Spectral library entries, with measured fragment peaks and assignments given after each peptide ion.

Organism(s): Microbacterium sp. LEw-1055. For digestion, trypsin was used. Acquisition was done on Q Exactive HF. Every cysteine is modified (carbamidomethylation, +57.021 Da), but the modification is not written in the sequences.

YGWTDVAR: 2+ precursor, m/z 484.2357
70.066 7
72.081 8 V immonium
86.097 24
115.087 8
119.049 6
120.082 5
130.066 15
136.076 100 Y immonium
143.082 22
159.091 55 W immonium
175.119 21 y1
193.098 7 a2
213.306 16
345.225 18 y3
460.254 16 y4
555.360 9
561.302 22 y5
747.388 5 y6
804.400 9 y7
Certainty: 99%